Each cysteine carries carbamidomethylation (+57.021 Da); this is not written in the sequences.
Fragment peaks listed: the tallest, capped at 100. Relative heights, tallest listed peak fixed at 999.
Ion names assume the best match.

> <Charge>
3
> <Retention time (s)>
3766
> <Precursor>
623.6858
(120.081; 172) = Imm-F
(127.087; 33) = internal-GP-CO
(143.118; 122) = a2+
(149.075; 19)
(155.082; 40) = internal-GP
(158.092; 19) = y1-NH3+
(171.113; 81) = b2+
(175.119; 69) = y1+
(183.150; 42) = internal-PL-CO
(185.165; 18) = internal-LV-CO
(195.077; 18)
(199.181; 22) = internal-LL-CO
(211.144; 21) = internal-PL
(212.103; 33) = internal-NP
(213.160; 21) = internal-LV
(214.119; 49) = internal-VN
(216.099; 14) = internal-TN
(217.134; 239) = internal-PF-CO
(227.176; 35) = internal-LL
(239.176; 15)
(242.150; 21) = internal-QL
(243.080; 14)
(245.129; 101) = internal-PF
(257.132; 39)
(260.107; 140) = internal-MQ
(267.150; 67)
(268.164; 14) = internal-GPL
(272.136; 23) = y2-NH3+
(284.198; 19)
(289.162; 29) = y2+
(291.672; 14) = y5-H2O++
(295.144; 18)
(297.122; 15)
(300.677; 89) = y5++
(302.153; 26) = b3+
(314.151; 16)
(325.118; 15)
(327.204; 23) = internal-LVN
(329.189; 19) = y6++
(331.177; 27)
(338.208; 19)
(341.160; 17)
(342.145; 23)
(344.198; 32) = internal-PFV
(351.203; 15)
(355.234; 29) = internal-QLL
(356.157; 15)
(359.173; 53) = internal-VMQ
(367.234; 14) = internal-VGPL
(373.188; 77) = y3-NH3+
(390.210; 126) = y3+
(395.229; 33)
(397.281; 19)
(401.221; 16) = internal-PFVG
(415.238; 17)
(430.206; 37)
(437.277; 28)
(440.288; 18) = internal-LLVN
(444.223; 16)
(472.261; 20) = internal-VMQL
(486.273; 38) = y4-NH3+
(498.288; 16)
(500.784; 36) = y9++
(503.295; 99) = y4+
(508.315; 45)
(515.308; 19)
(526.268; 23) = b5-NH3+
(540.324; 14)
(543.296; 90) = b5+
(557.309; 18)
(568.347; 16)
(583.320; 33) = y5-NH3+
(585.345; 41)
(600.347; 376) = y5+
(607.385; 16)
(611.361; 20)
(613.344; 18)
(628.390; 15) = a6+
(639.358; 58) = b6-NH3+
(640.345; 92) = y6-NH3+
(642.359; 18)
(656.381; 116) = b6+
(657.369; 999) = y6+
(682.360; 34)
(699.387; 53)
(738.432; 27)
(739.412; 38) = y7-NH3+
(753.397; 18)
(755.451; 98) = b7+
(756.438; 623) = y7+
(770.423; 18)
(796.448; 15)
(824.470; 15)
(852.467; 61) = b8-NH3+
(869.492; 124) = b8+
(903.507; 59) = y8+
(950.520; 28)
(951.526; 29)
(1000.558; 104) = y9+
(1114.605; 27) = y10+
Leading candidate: AVMQLLVNPFVGPLTNR (0.99)
Modified residues: none
Molecular formula: C85H141N23O22S
Monoisotopic mass: 1868.0342 Da
Precursor error: +0.7 ppm
Cleavages seen: 14 of 16
Protein: Chromaffin granule amine transporter (SLC18A1, P54219)
Residues: 147-163
Taxon: Homo sapiens
Precursor neutral mass: 1868.036 Da
Order not fixed by the main ion series: A1-V2, Q4-L5

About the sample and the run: Sample from Homo sapiens. The peptides come from proteins digested with trypsin. The experiment used HCD for fragmentation.